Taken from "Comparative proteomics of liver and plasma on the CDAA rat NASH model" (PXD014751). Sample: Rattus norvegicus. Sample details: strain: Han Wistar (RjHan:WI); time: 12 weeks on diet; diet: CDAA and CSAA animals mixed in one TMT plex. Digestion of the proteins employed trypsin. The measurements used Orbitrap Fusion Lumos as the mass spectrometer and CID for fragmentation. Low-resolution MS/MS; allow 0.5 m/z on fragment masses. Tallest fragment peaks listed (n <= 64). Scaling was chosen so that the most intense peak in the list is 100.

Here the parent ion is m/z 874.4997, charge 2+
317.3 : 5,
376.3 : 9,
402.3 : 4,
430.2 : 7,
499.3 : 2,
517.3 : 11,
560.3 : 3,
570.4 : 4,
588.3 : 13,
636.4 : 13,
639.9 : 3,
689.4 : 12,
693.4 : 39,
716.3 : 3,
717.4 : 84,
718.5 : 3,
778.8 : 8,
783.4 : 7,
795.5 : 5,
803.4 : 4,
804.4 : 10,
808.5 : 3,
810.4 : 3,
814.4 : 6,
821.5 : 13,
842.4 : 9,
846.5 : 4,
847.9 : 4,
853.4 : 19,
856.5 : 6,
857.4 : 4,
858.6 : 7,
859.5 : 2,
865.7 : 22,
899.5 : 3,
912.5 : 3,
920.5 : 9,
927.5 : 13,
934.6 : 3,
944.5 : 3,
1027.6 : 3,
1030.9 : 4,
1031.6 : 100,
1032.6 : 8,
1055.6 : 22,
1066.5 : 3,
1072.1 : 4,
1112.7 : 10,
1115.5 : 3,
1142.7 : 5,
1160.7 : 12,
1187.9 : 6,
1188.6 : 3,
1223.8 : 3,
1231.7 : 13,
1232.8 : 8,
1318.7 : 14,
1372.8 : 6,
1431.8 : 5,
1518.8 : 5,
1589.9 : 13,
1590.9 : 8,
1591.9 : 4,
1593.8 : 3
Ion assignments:
ion	m/z
b1	317.3
y1	376.3
a2	402.3
b2	430.2
b3-H2O	499.3
b3	517.3
a4	560.3
b4-H2O	570.4
b4	588.3
y3	636.4
a5	689.4
y4	693.4
b5	717.4
b5 isotope	718.5
y5-H2O	803.4
y5-NH3	804.4
b6	814.4
y5	821.5
precursor-H2O++	865.7
a7	899.5
b7	927.5
y6	934.6
a8	1027.6
y7	1031.6
y7 isotope	1032.6
b8	1055.6
b9	1112.7
y8-H2O	1142.7
y8	1160.7
y9	1231.7
y9 isotope	1232.8
y10	1318.7
b11	1372.8
y11	1431.8
Leading candidate: [TMT6plex]-SLSAEPIQGPYK[TMT6plex] (secure, 99%)
Formula: C74[13C]8H132N16[15N]2O23
Precursor error: -4.2 ppm
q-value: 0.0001
Measured neutral mass: 1746.985 Da
Residues the ladder does not order: P10-Y11